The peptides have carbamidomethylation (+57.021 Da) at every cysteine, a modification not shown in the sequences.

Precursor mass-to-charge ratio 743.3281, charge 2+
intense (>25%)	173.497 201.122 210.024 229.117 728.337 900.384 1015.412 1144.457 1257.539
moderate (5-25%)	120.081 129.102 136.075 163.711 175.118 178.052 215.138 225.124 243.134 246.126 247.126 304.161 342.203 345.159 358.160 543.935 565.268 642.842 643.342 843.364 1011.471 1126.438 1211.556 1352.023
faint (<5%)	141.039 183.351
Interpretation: VEIEN[Deamidated]GDYNFER (high, 99%)
PTMs: deamidation on N5
Formula: C64H92N16O25
Theoretical neutral mass: 1484.6420 Da
Precursor mass error: -0.2 ppm
Neutral mass: 1484.642 Da
Fragment assignments: 120.08 -> imm(F); 136.08 -> imm(Y); 175.12 -> y1; 201.12 -> a2; 215.14 -> int EI-CO; 225.12 -> int EI-H2O; 229.12 -> b2; 243.13 -> int EI; 304.16 -> y2; 342.20 -> b3; 358.16 -> int IEN[Deamidated]; 565.27 -> y4; 728.34 -> y5; 843.36 -> y6; 900.38 -> y7; 1015.41 -> y8; 1126.44 -> y9-H2O; 1144.46 -> y9; 1257.54 -> y10

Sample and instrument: Species: Mus musculus. Digestion protease: trypsin. These are HCD spectra acquired on Orbitrap Fusion Lumos.